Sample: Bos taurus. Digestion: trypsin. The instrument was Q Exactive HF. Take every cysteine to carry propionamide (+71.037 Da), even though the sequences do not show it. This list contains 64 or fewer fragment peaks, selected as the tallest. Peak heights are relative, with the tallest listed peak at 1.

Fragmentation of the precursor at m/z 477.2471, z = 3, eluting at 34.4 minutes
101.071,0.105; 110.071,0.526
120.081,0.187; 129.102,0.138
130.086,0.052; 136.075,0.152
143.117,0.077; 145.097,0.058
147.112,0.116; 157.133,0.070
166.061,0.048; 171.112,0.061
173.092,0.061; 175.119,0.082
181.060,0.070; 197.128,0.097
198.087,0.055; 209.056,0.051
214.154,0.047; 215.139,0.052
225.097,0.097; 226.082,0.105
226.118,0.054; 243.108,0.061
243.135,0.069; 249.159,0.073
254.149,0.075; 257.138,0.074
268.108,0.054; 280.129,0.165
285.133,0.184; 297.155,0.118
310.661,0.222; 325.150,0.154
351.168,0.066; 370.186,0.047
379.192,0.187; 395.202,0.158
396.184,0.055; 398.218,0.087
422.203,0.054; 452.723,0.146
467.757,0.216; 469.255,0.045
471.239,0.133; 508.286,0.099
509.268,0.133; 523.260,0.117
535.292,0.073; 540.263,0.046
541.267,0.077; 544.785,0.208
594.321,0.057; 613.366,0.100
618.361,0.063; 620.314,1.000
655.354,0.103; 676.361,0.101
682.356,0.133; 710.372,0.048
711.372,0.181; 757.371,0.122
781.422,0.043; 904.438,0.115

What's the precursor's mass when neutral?
With 1.00728 as the proton mass, (m/z − 1.00728) × 3 = 1428.719 Da.

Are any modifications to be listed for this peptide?
Negative.

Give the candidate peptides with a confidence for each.
QNVAIFHPQYGR (very high, 99%)

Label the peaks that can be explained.
101.071,a1
110.071,imm. H
120.081,imm. F
136.075,imm. Y
143.117,int VA-CO
171.112,int VA
175.119,y1
225.097,b2-H2O
226.082,b2-NH3
226.118,int PQ
243.108,b2
257.138,int FH-CO
285.133,int FH
310.661,y5(2+)
325.150,b3-NH3
379.192,y6(2+)
395.202,y3
396.184,b4-NH3
398.218,int IFH
452.723,y7(2+)
469.255,int AIFH
471.239,parent-H2O(3+)
508.286,b5-H2O
509.268,y8(2+)
523.260,y4
544.785,y9(2+)
594.321,y10(2+)
620.314,y5
655.354,b6-H2O
757.371,y6
904.438,y7

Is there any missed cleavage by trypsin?
Zero missed sites.